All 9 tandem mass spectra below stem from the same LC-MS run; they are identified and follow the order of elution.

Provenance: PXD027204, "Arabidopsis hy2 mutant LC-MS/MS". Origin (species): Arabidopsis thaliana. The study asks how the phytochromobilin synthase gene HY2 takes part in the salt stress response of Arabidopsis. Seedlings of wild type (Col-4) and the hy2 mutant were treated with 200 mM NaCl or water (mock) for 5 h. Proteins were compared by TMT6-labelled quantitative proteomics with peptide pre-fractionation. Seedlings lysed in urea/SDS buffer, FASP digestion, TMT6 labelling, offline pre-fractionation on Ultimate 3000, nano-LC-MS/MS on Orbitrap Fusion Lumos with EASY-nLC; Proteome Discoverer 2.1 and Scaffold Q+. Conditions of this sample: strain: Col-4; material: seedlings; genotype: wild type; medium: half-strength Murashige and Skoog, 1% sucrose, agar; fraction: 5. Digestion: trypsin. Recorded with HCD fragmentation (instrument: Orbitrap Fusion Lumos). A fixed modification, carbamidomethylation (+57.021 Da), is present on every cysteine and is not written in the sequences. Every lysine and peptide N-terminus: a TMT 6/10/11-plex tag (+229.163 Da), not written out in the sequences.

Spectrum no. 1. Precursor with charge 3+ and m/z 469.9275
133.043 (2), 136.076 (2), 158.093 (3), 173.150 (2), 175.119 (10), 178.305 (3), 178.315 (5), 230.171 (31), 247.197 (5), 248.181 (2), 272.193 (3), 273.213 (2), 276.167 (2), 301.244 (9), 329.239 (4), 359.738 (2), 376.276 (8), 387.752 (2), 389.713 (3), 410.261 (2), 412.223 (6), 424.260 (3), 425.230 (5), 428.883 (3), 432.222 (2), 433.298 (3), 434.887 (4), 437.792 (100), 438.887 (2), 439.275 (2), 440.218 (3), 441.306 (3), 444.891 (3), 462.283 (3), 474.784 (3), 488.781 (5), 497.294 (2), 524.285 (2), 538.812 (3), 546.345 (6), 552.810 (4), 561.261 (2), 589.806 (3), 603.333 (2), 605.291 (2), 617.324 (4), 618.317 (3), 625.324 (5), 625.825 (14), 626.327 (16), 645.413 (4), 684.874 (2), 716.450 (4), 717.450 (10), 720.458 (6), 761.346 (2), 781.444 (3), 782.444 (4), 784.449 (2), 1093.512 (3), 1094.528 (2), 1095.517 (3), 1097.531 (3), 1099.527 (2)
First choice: MKEEQER 90%
Chemical formula: C53[13C]8H104N14[15N]2O19S; Share of listed intensity explained: 17%
Matched peaks: 158.093 = y_1-NH3, 175.119 = y_1, 230.171 = cleaved tag, 359.738 = b_2²⁺, 424.260 = b_3²⁺, 432.222 = y_3, 488.781 = b_4²⁺, 524.285 = y_6²⁺, 552.810 = b_5²⁺, 561.261 = y_4

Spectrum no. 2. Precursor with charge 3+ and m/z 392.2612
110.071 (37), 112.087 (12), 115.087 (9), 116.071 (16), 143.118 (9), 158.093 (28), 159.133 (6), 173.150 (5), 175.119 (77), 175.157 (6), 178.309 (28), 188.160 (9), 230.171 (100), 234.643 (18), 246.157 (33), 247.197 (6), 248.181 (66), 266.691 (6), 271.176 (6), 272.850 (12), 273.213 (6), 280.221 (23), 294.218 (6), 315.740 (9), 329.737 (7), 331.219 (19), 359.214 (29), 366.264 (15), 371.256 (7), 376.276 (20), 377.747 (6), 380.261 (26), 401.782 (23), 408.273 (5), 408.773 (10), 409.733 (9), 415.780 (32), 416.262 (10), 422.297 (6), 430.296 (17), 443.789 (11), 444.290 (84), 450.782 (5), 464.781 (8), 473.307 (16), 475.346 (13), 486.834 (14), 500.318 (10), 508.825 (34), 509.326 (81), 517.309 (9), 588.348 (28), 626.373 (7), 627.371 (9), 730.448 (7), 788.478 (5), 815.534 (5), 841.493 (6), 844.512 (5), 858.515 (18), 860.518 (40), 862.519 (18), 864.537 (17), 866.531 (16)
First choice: KATAGLR 99%
Chemical formula: C46[13C]8H97N13[15N]2O13; Share of listed intensity explained: 35%
Matched peaks: 112.087 = immonium R-NH3, 158.093 = y_1-NH3, 175.119 = y_1, 230.171 = cleaved tag, 271.176 = y_2-NH3, 294.218 = b_1²⁺, 329.737 = b_2²⁺, 371.256 = b_3-H2O²⁺, 380.261 = b_3²⁺, 415.780 = b_4²⁺, 416.262 = y_4, 444.290 = b_5²⁺, 517.309 = y_5, 588.348 = y_6

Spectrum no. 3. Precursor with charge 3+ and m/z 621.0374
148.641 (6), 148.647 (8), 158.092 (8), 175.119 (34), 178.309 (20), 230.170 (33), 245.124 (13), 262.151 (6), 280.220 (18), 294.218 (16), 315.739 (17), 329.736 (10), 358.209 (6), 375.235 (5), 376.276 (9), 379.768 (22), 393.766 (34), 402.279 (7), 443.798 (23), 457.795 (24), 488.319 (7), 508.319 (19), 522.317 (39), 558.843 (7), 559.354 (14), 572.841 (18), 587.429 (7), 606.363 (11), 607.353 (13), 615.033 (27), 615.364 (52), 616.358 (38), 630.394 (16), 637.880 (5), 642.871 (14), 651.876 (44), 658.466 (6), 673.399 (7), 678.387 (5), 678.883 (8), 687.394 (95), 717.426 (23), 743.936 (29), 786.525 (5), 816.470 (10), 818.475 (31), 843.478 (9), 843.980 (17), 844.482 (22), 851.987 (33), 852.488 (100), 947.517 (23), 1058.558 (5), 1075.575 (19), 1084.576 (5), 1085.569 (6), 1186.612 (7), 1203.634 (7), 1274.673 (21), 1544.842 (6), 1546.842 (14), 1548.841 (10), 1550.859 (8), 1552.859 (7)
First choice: KAQQETSAALLSR 99%
Chemical formula: C74[13C]8H143N21[15N]2O25; Share of listed intensity explained: 64%
Matched peaks: 158.092 = y_1-NH3, 175.119 = y_1, 230.170 = cleaved tag, 245.124 = y_2-NH3, 262.151 = y_2, 294.218 = b_1²⁺, 329.736 = b_2²⁺, 358.209 = y_3-NH3, 375.235 = y_3, 393.766 = b_3²⁺, 457.795 = b_4²⁺, 488.319 = y_4, 522.317 = b_5²⁺, 559.354 = y_5, 572.841 = b_6²⁺, 587.429 = b_1, 607.353 = b_7-H2O²⁺, 615.033 = precursor-H2O³⁺, 615.364 = precursor-NH3³⁺, 616.358 = b_7²⁺, 630.394 = y_6, 642.871 = b_8-H2O²⁺, 651.876 = b_8²⁺, 658.466 = b_2, 678.387 = b_9-H2O²⁺, 678.883 = b_9-NH3²⁺, 687.394 = b_9²⁺, 717.426 = y_7, 743.936 = b_10²⁺, 786.525 = b_3, 818.475 = y_8, 947.517 = y_9, 1058.558 = y_10-NH3, 1075.575 = y_10, 1186.612 = y_11-NH3, 1203.634 = y_11, 1274.673 = y_12

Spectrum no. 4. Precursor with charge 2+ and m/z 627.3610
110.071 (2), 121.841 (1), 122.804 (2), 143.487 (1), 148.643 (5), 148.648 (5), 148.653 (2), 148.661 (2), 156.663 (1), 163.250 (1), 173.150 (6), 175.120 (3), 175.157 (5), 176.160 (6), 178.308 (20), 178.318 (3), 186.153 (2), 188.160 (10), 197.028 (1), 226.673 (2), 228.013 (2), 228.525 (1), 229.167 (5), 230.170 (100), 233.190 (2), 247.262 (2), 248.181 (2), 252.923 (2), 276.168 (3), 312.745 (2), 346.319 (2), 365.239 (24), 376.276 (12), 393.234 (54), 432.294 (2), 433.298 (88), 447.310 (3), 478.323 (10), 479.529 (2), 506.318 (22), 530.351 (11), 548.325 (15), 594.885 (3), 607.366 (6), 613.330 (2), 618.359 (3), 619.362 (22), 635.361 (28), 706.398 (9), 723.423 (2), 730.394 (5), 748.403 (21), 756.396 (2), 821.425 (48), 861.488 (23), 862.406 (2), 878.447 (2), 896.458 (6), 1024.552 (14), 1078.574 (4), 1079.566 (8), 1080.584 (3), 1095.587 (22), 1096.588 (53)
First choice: YIEADGK 99%
Chemical formula: C51[13C]8H94N10[15N]2O17; Share of listed intensity explained: 67%
Matched peaks: 230.170 = cleaved tag, 365.239 = a_1, 376.276 = y_1, 393.234 = b_1, 433.298 = y_2, 478.323 = a_2, 506.318 = b_2, 548.325 = y_3, 607.366 = a_3, 618.359 = precursor-H2O²⁺, 619.362 = y_4, 635.361 = b_3, 706.398 = b_4, 730.394 = y_5-H2O, 748.403 = y_5, 821.425 = b_5, 861.488 = y_6, 878.447 = b_6

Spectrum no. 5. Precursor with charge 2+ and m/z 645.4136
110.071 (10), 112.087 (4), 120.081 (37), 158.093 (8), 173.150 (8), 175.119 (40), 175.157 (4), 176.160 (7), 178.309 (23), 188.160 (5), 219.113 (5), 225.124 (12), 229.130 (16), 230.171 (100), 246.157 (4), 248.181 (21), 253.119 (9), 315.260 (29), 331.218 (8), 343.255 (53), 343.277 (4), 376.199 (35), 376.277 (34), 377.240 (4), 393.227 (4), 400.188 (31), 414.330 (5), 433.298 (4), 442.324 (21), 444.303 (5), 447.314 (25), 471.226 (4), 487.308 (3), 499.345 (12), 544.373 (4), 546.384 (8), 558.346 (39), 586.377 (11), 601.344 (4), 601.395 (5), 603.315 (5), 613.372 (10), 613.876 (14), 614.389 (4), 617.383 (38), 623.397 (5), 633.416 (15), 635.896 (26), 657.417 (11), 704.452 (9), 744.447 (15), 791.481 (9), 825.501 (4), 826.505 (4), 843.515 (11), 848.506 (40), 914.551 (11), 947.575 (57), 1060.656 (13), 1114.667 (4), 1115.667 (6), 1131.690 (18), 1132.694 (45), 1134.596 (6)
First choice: IVGSASVAK 99%
Chemical formula: C52[13C]8H106N12[15N]2O16; Share of listed intensity explained: 46%; From protein: Subtilisin-like protease SBT2.1 (SBT2.1, Q9SA75)
Matched peaks: 230.171 = cleaved tag, 315.260 = a_1, 343.255 = b_1, 376.277 = y_1, 414.330 = a_2, 442.324 = b_2, 447.314 = y_2, 499.345 = b_3, 546.384 = y_3, 586.377 = b_4, 633.416 = y_4, 657.417 = b_5, 704.452 = y_5, 744.447 = b_6, 791.481 = y_6, 825.501 = b_7-H2O, 826.505 = b_7-H2O isotope, 843.515 = b_7, 848.506 = y_7, 914.551 = b_8, 947.575 = y_8

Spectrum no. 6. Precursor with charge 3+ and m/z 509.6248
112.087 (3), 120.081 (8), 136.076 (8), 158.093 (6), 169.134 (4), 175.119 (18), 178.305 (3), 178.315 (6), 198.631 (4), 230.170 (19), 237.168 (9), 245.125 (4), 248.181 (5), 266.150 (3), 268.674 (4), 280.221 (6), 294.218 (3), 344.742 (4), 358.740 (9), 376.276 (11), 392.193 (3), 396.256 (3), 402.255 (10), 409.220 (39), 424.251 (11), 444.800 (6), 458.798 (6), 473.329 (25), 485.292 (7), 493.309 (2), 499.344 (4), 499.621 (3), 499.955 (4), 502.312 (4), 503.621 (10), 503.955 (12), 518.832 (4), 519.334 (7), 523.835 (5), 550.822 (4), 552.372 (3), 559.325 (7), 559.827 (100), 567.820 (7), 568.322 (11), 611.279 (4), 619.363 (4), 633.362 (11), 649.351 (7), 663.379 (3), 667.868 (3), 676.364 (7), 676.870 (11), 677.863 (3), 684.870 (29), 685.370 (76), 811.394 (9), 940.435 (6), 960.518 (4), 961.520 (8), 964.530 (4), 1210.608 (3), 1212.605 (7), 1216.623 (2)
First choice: KESLSDFSR 99%
Chemical formula: C61[13C]8H113N15[15N]2O21; Share of listed intensity explained: 46%
Matched peaks: 112.087 = immonium R-NH3, 120.081 = immonium F, 158.093 = y_1-NH3, 175.119 = y_1, 230.170 = cleaved tag, 245.125 = y_2-NH3, 294.218 = b_1²⁺, 358.740 = b_2²⁺, 392.193 = y_3-NH3, 402.255 = b_3²⁺, 409.220 = y_3, 458.798 = b_4²⁺, 493.309 = b_5-H2O²⁺, 502.312 = b_5²⁺, 503.621 = precursor-H2O³⁺, 503.955 = precursor-H2O³⁺ isotope, 550.822 = b_6-H2O²⁺, 559.827 = b_6²⁺, 611.279 = y_5, 633.362 = b_7²⁺, 667.868 = b_8-H2O²⁺, 811.394 = y_7, 940.435 = y_8

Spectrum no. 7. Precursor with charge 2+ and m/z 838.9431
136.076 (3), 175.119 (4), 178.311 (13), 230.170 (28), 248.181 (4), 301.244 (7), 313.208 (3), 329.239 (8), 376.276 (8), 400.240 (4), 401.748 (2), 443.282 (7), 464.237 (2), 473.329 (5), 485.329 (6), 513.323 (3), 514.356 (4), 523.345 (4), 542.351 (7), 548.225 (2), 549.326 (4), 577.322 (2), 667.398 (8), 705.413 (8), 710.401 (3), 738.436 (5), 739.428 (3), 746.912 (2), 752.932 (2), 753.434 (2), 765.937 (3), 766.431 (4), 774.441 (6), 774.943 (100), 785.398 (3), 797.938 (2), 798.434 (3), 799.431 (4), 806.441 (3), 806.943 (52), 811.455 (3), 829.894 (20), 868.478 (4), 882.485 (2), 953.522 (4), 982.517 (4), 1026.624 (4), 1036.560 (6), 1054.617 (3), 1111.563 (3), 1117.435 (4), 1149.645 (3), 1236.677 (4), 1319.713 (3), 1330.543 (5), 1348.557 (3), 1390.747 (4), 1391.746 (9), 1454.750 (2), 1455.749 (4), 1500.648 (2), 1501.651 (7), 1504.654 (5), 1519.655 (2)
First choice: M(ox)SIM(ox)NTAGSFK 90%
Chemical formula: C66[13C]8H123N15[15N]2O22S2; Share of listed intensity explained: 30%
Matched peaks: 230.170 = cleaved tag, 376.276 = y_1, 400.240 = b_2-CH4SO, 464.237 = b_2, 513.323 = b_3-CH4SO, 523.345 = y_2, 549.326 = a_3, 577.322 = b_3, 667.398 = y_4, 738.436 = y_5, 806.943 = precursor-CH4SO²⁺, 953.522 = y_7, 1036.560 = y_8-CH4SO, 1149.645 = y_9-CH4SO, 1236.677 = y_10-CH4SO

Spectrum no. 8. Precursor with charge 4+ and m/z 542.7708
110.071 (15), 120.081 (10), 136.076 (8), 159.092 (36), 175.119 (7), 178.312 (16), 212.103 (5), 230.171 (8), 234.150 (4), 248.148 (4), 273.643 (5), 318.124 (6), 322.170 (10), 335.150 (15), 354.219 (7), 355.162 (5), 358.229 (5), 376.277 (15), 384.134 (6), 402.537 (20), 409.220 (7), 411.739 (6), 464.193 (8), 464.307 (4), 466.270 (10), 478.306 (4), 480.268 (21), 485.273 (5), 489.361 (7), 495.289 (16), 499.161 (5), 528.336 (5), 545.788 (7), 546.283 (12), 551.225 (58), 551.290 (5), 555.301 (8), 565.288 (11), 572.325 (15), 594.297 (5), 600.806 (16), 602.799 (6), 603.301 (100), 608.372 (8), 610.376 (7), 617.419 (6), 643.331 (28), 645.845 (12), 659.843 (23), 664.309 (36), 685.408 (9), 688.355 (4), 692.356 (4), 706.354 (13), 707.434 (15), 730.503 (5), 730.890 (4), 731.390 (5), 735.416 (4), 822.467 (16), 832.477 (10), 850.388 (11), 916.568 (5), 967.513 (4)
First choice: QHIVDHMDLWLSECR 99%
Chemical formula: C91[13C]4H147N26[15N]O27S2; Share of listed intensity explained: 57%
Matched peaks: 110.071 = immonium H, 159.092 = immonium W, 175.119 = y_1, 230.171 = cleaved tag, 248.148 = b_2²⁺, 318.124 = y_2-NH3, 335.150 = y_2, 358.229 = b_1, 384.134 = internal DHM, 402.537 = b_8³⁺, 411.739 = b_5²⁺, 464.193 = y_3, 480.268 = b_6²⁺, 495.289 = b_2, 499.161 = internal DHMD, 545.788 = b_7²⁺, 551.225 = y_4, 594.297 = b_8-H2O²⁺, 603.301 = b_8²⁺, 608.372 = b_3, 659.843 = b_9²⁺, 664.309 = y_5, 822.467 = b_5, 850.388 = y_6

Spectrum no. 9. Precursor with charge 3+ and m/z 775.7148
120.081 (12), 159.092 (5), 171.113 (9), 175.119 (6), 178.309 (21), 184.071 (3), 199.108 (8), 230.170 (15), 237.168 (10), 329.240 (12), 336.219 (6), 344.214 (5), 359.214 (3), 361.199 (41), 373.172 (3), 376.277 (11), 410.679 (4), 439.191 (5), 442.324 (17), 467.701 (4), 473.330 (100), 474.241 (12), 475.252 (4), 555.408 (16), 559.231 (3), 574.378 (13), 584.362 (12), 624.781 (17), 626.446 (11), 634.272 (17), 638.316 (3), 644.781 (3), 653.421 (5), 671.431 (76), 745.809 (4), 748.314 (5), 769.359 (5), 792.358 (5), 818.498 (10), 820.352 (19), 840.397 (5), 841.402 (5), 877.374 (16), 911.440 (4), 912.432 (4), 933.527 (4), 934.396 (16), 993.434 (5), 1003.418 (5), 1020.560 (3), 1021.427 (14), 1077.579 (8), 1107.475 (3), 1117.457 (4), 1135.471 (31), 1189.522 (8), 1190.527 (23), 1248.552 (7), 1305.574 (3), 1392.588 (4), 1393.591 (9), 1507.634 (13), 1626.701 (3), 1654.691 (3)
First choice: EDCWGGSNLGSDFPTPK 99%
Chemical formula: C96[13C]8H155N23[15N]2O33S; Share of listed intensity explained: 65%
Matched peaks: 120.081 = immonium F, 159.092 = immonium W, 171.113 = internal LG, 199.108 = internal PT, 230.170 = cleaved tag, 237.168 = y_2²⁺, 336.219 = y_4²⁺, 359.214 = b_1, 373.172 = internal LGSD, 376.277 = y_1, 473.330 = y_2, 474.241 = b_2, 574.378 = y_3, 634.272 = b_3, 653.421 = y_4-H2O, 671.431 = y_4, 792.358 = a_4, 818.498 = y_5, 820.352 = b_4, 877.374 = b_5, 933.527 = y_6, 934.396 = b_6, 993.434 = a_7, 1003.418 = b_7-H2O, 1020.560 = y_7, 1021.427 = b_7, 1077.579 = y_8, 1107.475 = a_8, 1117.457 = b_8-H2O, 1135.471 = b_8, 1248.552 = b_9, 1305.574 = b_10, 1507.634 = b_12, 1626.701 = a_13, 1654.691 = b_13